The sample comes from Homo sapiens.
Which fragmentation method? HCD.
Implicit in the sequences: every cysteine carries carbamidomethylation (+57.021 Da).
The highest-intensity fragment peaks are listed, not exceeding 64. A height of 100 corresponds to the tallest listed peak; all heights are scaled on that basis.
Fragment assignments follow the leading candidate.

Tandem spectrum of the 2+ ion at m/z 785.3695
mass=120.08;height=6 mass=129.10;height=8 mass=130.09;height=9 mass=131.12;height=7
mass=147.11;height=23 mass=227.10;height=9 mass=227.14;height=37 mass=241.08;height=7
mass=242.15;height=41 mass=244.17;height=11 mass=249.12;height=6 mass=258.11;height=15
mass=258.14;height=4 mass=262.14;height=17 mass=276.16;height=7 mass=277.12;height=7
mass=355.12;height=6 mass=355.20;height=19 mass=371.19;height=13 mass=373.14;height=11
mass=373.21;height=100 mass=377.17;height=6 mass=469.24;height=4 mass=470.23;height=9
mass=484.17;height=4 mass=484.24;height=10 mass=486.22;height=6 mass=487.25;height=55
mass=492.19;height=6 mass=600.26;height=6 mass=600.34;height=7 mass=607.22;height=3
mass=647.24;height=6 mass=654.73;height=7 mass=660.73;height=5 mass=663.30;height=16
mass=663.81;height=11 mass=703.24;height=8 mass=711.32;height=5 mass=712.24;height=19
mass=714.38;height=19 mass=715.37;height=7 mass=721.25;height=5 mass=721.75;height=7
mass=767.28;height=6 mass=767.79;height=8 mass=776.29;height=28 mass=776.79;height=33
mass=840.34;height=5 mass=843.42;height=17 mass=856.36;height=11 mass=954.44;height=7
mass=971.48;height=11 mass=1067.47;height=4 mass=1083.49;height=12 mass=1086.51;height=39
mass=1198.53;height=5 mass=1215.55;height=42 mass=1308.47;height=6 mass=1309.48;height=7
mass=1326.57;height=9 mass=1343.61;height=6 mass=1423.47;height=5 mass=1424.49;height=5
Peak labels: 147.11 y1+; 276.16 y2+; 373.21 y3+; 487.25 y4+; 600.34 y5+; 714.38 y6+; 843.42 y7+; 971.48 y8+; 1086.51 y9+; 1215.55 y10+; 1343.61 y11+; 227.14 b2+; 355.20 b3+; 484.24 b4+; 856.36 b7+; 1083.49 b9+; 129.10 y1-H2O+; 130.09 y1-NH3+; 258.14 y2-H2O+; 469.24 y4-H2O+; 470.23 y4-NH3+; 1198.53 y10-NH3+; 1326.57 y11-NH3+; 663.30 y11-H2O++; 227.10 int. PE; 242.15 int. LQ; 258.11 int. QE; 355.12 int. QED-H2O; 371.19 int. LQE; 373.14 int. QED; 486.22 int. LQED
Interpretation: (+42.01)-ALQEDQENINPEK
ID confidence: 99%
Lower-ranked matches: -
PTMs: acetylation on the N-terminus
Chemical formula: C65H104N18O27
Calculated monoisotopic mass: 1568.7318 Da
Precursor mass error: -4.7 ppm
Intensity explained: 67%
Bonds covered: 11 of 12
From protein: Cyclin-A2 (CCNA2, P20248)
Measured neutral mass: 1568.724 Da
Order not fixed by the main ion series: A1-L2